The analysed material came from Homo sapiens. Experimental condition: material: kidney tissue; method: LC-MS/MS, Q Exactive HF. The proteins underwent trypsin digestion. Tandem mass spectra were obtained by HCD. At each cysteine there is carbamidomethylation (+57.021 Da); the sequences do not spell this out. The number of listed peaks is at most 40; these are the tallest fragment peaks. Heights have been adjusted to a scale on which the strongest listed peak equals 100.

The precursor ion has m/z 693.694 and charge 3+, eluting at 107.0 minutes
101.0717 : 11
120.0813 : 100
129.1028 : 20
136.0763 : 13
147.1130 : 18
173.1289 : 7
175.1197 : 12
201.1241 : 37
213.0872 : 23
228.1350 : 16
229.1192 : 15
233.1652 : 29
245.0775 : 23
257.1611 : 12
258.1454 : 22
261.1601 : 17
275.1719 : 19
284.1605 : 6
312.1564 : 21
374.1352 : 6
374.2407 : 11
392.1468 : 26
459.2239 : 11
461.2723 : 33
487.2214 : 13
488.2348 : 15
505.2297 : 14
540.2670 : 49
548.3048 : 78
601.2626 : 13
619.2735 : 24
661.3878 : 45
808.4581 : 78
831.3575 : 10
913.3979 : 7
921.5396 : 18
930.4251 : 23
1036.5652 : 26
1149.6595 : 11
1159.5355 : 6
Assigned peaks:
  147.1130 y1
  275.1719 y2
  374.2407 y3
  461.2723 y4
  548.3048 y5
  661.3878 y6
  808.4581 y7
  921.5396 y8
  1036.5652 y9
  1149.6595 y10
  245.0775 b2
  392.1468 b3
  505.2297 b4
  619.2735 b5
  831.3575 b7
  930.4251 b8
  129.1028 y1-H2O
  257.1611 y2-H2O
  258.1454 y2-NH3
  374.1352 b3-H2O
  487.2214 b4-H2O
  601.2626 b5-H2O
  913.3979 b8-NH3
  173.1289 int. IS-CO
  201.1241 int. IS
  213.0872 int. PD
  228.1350 int. LN
  229.1192 int. LD
  233.1652 int. FL-CO
  261.1601 int. FL
  312.1564 int. PDV
  540.2670 int. PDVLD
  101.0717 Imm-Q
  120.0813 Imm-F
Top hit: EDFLNPDVLDIFISSVQK (very high)
Explained intensity: 93%
Bonds covered: 15 of 17
Protein match: Heparanase (HPSE, Q9Y251)
Location: 308-325
Species: Homo sapiens
Stretches of unproven order: E1-D2, P6-D7